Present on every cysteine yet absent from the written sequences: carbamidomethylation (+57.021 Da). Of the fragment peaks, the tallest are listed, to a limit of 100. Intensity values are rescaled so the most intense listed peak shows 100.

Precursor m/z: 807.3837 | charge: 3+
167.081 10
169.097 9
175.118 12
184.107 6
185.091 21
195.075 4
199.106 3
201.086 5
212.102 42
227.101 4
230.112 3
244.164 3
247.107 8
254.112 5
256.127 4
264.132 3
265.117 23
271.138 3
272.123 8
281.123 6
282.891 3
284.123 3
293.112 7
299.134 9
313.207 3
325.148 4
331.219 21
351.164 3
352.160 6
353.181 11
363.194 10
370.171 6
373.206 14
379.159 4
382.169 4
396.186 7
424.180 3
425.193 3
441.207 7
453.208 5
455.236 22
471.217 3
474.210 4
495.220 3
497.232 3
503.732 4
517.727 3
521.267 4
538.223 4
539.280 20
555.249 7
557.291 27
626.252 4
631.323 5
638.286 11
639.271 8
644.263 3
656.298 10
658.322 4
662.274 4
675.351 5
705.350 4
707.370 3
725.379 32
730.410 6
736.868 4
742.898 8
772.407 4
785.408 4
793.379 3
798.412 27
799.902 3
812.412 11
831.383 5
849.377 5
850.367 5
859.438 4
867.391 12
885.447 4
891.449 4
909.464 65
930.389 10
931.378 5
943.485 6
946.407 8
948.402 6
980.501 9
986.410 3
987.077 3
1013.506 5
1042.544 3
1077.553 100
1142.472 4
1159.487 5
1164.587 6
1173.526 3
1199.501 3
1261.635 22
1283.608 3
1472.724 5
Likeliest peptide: EYPNSAANTPNPSPAPSPAPSPEK (0.99)
Share of listed intensity explained: 65% | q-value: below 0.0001 | Protein: Pyridoxal phosphate homeostasis protein (PLPBP, A0A671TTM1) | Species: Sparus aurata | Neutral mass: 2419.129 Da
Assignments:
internal PS-H2O 167.081
internal PA 169.097
internal PN-CO 184.107
internal PS 185.091
internal TP 199.106
internal PN 212.102
internal PE 227.101
internal SAA 230.112
internal SPA 256.127
a2 265.117
internal PNS-H2O 281.123
b2 293.112
internal PNS 299.134
internal PSPA 353.181
y7^2+ 363.194
internal PNSA 370.171
y3 373.206
internal PNPS 396.186
internal PNSAA 441.207
y9^2+ 455.236
internal PAPSPA 521.267
y11^2+ 539.280
internal PNSAAN 555.249
y5 557.291
y13^2+ 631.323
b6-H2O 644.263
b6 662.274
y7-H2O 707.370
y7 725.379
y15^2+ 736.868
y8 812.412
y9-H2O 891.449
y9 909.464
b9-H2O 930.389
b9-NH3 931.378
b9 948.402
y10 980.501
y11 1077.553
b11-NH3 1142.472
b11 1159.487
y12 1164.587
y13 1261.635
y15 1472.724

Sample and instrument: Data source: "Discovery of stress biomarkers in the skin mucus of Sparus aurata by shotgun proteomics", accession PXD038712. Taxonomy: Sparus aurata. Experimental condition: material: skin mucus; treatment: hypoxia. Digestion of the proteins employed trypsin. The instrument in this experiment was Q Exactive.